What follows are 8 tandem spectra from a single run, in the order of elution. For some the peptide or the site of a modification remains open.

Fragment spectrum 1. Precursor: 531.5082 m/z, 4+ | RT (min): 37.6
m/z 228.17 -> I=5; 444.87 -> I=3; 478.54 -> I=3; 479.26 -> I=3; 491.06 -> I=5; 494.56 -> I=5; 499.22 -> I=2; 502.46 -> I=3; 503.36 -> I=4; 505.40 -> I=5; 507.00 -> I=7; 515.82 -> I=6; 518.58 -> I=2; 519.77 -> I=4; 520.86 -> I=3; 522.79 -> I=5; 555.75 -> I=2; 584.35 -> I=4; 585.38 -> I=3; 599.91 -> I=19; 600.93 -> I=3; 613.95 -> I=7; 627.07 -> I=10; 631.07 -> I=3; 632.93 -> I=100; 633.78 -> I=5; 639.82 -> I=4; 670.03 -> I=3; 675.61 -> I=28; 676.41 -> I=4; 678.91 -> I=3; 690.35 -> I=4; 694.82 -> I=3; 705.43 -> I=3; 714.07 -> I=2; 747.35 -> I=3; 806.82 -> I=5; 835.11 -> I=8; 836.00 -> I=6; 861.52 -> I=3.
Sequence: VKVKDQEEEGPHFC[+57.0215]AH[+57.0215]R, probability 45% / VKVKDQEEEGPH[+57.0215]FC[+57.0215]AHR, probability 10% / another sequence or form, probability 45%
Explained peaks, taking the likeliest candidate: 519.77 (y8(2+)) | 584.35 (y9(2+)) | 599.91 (y14(3+)) | 627.07 (y15-17(3+) or y15-18(3+)) | 632.93 (y15(3+)) | 675.61 (y16(3+)) | 747.35 (y5)

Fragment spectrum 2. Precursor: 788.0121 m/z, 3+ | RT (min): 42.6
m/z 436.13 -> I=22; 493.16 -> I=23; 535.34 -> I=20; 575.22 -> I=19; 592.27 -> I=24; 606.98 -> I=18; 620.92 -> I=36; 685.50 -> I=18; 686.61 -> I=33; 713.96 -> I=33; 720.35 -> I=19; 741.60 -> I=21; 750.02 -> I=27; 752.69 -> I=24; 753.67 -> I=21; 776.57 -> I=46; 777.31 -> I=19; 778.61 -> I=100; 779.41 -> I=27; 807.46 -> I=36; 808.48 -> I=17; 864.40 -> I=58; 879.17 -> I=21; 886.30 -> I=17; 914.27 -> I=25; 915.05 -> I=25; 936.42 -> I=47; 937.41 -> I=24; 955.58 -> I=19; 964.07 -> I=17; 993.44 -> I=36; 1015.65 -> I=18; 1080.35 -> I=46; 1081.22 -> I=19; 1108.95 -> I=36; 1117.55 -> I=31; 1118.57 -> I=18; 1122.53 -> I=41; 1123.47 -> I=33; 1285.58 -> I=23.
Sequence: [+57.0215]-KYRNPSNC[+57.0215]YGEESNAVC[+57.0215]EK, probability 30% / KYRNPSNC[+57.0215]YGE[+57.0215]ESNAVC[+57.0215]EK, probability 15% / KYRNPSNC[+57.0215]YGEE[+57.0215]SNAVC[+57.0215]EK, probability 10% / K[+57.0215]YRNPSNC[+57.0215]YGEESNAVC[+57.0215]EK, probability 10% / another sequence or form, probability 35%
Explained peaks, taking the likeliest candidate: 436.13 (y3) | 535.34 (y4) | 620.92 (b9(2+)) | 713.96 (b11(2+)) | 720.35 (y6) | 778.61 (b12(2+)) | 807.46 (y7) | 808.48 (y7 13C) | 879.17 (b14(2+)) | 914.27 (b15(2+)) | 936.42 (y8) | 937.41 (y8 13C) | 964.07 (b16(2+)) | 1108.95 (b18(2+)) | 1122.53 (y10) | 1123.47 (y10 13C) | 1285.58 (y11)

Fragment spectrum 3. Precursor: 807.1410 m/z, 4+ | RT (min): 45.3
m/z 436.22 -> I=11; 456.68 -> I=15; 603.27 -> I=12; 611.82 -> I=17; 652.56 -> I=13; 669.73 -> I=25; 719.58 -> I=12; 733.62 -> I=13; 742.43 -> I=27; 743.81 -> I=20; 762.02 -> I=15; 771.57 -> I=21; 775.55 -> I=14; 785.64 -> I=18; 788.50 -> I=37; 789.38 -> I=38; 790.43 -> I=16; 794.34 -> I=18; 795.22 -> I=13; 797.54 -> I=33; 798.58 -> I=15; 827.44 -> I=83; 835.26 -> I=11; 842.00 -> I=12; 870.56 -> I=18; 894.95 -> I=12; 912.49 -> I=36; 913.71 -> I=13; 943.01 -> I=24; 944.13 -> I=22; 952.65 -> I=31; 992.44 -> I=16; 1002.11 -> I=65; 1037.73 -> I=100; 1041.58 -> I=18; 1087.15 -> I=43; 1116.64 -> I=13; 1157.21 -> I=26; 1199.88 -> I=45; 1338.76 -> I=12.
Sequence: QRQQQSAPQVAVN[+0.9840]GHQQPEAEPQQEPEGK selected as M+1, probability 85% / another sequence or form, probability 15%
Calculated monoisotopic mass: 3223.5242 Da
Explained peaks: 456.68 (y8(2+)) | 611.82 (b11(2+)) | 827.44 (b7) | 894.95 (y16(2+)) | 912.49 (y8) | 952.65 (y17(2+)) | 992.44 (b18(2+)) | 1002.11 (y18(2+)) | 1037.73 (y19(2+)) | 1041.58 (y9) | 1087.15 (y20(2+)) | 1157.21 (b21(2+)) | 1199.88 (y22(2+)) | 1338.76 (y12)

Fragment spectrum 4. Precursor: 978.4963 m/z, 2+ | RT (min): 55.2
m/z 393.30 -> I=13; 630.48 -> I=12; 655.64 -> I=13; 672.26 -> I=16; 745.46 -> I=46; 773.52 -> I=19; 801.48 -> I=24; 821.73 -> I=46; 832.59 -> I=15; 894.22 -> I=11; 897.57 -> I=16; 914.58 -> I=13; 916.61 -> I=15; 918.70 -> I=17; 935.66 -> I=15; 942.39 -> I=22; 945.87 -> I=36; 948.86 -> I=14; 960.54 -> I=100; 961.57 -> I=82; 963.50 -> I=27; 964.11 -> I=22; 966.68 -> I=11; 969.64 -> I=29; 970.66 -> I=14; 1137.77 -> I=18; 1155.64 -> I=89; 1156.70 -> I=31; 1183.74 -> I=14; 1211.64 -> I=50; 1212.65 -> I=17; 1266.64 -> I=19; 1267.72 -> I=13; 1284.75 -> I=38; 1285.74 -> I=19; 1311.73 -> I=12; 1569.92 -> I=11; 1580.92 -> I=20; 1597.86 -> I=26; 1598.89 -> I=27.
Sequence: KE[+57.0215]NSREPLAEVASESPR, probability 15% / [+57.0215]-KENSREPLAEVASESPR, probability 15% / another sequence or form, probability 70%
Explained peaks, taking the likeliest candidate: 745.46 (y7) | 773.52 (a6) | 801.48 (b6) | 821.73 (y15(2+)) | 914.58 (y16(2+)) | 969.64 (precursor-18(2+)) | 1155.64 (y11) | 1156.70 (y11 13C) | 1211.64 (b10) | 1212.65 (b10 13C) | 1266.64 (y12-18) | 1284.75 (y12) | 1285.74 (y12 13C) | 1580.92 (b14-17) | 1597.86 (b14) | 1598.89 (b14 13C)

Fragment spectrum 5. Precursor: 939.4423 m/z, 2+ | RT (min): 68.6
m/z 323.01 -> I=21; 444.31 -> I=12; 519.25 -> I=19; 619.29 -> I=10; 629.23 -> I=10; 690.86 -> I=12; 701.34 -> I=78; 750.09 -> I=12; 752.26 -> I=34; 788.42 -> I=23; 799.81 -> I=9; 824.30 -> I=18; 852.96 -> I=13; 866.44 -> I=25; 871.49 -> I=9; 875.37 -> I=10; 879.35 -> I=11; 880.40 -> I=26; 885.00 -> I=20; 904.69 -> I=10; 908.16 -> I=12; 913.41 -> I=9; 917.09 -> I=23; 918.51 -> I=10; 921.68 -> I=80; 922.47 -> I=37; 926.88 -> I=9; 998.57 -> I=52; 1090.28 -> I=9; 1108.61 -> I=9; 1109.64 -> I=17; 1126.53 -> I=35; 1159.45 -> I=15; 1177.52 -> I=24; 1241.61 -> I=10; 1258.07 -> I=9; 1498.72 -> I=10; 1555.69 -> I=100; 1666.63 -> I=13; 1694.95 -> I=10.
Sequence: [+57.0215]-HQGPC[+57.0215]DQPLSPC[+57.0215]LGVR, probability 45% / H[+57.0215]QGPC[+57.0215]DQPLSPC[+57.0215]LGVR, probability 25% / another sequence or form, probability 30%
Explained peaks, taking the likeliest candidate: 323.01 (b2) | 444.31 (y4) | 619.29 (b5-18) | 701.34 (y6) | 750.09 (y13(2+)) | 752.26 (b6) | 788.42 (y7) | 880.40 (b7) | 998.57 (y9) | 1108.61 (y10-18) | 1109.64 (y10-17) | 1126.53 (y10) | 1159.45 (b10-18) | 1177.52 (b10) | 1241.61 (y11) | 1498.72 (y13) | 1555.69 (y14)

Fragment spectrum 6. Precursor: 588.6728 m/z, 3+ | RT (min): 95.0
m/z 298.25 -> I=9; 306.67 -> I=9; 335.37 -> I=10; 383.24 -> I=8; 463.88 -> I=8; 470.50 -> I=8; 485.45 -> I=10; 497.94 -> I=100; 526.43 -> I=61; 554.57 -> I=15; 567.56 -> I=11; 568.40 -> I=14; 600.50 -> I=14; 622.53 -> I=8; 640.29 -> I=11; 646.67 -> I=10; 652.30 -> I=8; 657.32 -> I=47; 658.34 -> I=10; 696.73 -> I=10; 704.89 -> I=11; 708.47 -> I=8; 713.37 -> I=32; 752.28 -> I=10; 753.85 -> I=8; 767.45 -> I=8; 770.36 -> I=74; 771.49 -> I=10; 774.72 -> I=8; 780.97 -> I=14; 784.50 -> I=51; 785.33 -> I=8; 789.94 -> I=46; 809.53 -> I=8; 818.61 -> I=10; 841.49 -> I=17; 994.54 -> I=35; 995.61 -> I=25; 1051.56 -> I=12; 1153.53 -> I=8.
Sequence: [+57.0215]-KGDDALLPIGDLRPVK, probability 25% / K[+57.0215]GDDALLPIGDLRPVK, probability 20% / KGD[+57.0215]DALLPIGDLRPVK, probability 15% / KGDD[+57.0215]ALLPIGDLRPVK, probability 15% / another sequence or form, probability 25%
Explained peaks, taking the likeliest candidate: 306.67 (y5(2+)) | 497.94 (y9(2+)) | 554.57 (y10(2+)) | 640.29 (b6-17) | 646.67 (y12(2+)) | 657.32 (b6) | 658.34 (b6 13C) | 752.28 (b7-18 or y14-18(2+)) | 767.45 (y7-17) | 770.36 (b7) | 771.49 (b7 13C) | 780.97 (y15-18(2+)) | 784.50 (y7) | 785.33 (y7 13C) | 789.94 (y15(2+)) | 809.53 (b15(2+)) | 994.54 (y9) | 995.61 (y9 13C)

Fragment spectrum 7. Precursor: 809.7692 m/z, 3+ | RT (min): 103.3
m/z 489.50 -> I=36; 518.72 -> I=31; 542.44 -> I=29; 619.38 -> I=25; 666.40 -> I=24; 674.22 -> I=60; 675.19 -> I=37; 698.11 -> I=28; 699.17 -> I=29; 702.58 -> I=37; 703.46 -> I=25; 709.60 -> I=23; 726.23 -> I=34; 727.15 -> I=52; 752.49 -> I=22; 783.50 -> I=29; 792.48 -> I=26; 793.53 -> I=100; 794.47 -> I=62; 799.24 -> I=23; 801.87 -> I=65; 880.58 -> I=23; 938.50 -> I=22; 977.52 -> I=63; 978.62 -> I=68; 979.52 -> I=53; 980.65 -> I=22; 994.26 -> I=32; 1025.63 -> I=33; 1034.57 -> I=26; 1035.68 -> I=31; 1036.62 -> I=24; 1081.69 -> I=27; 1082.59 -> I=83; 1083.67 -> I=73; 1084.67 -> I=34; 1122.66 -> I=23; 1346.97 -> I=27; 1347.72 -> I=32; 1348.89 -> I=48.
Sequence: [+57.0215]-KPEELKDLAPGTNPPFLVYNK, probability 20% / KPEELK[+57.0215]DLAPGTNPPFLVYNK, probability 5% / another sequence or form, probability 75%
Explained peaks, taking the likeliest candidate: 489.50 (y8(2+)) | 619.38 (y5-17) | 674.22 (y12(2+)) | 709.60 (y13(2+)) | 726.23 (b13(2+)) | 783.50 (y6) | 880.58 (y7) | 977.52 (y8) | 1081.69 (b9)

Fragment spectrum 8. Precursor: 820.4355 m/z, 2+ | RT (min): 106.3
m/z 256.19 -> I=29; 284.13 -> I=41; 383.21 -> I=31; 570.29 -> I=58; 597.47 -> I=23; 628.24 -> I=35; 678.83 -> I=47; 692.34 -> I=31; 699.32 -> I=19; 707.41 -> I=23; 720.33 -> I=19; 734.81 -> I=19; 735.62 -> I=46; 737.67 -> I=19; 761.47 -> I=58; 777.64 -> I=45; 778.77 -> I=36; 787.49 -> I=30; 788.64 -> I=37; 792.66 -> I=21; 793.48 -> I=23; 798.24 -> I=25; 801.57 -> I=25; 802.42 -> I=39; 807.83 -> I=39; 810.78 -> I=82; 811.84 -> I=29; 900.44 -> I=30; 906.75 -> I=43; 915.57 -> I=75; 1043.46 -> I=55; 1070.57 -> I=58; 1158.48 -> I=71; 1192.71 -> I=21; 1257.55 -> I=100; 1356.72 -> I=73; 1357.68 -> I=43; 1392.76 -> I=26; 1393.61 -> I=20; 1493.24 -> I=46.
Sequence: [+57.0215]-LLVVDKETDEFFK, probability 80% / another sequence or form, probability 20%
Explained peaks: 256.19 (a2) | 284.13 (b2) | 383.21 (b3) | 570.29 (y4) | 597.47 (b5) | 678.83 (y11(2+)) | 707.41 (b6-18) | 735.62 (y12(2+)) | 1043.46 (y8) | 1070.57 (b9) | 1158.48 (y9) | 1257.55 (y10) | 1356.72 (y11) | 1357.68 (y11 13C)

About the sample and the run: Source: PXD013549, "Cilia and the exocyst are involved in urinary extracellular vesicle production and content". Organism: Canis lupus familiaris. Conditions of this sample: strain: MDCK; material: extracellular vesicles from conditioned medium; medium: MEM with 5% exosome-depleted FBS; extract: ultracentrifugation pellet, tryptic digest. The protein sample was treated with trypsin for digestion. What were the spectra measured on? LTQ Orbitrap Elite. Expect fragment mass errors of up to 0.5 m/z.